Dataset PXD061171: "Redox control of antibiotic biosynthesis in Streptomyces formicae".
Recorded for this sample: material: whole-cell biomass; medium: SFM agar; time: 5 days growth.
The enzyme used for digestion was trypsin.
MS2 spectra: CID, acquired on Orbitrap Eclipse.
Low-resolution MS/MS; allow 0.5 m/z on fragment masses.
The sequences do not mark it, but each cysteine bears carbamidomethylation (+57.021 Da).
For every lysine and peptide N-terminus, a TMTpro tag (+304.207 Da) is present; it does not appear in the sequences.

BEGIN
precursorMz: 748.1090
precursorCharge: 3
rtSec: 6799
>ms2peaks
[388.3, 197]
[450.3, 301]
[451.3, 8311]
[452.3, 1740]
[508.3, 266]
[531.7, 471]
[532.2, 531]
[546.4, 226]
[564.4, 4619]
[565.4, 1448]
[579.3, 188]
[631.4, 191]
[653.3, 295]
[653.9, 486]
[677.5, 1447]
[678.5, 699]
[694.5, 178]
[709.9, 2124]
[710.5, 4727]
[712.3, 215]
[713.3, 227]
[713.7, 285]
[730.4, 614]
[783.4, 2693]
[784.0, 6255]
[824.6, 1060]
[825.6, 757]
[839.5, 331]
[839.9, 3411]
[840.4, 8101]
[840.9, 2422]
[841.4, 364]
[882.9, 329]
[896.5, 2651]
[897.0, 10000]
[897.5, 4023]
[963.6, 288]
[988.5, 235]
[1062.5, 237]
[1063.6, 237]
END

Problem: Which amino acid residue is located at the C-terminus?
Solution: Lysine, i.e. K.

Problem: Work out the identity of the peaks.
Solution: {"451.3": "y1", "564.4": "y2", "677.5": "y3", "824.6": "y4", "963.6": "b5", "1062.5": "b6", "531.7": "b6++", "653.3": "b8++", "709.9": "b9++", "783.4": "b10++", "840.4": "b11++", "897.0": "b12++", "546.4": "y2-H2O", "452.3": "y1 13C", "565.4": "y2 13C", "678.5": "y3 13C"}

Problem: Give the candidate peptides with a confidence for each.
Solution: {"IDPWFVDQLFLIK": "99%"}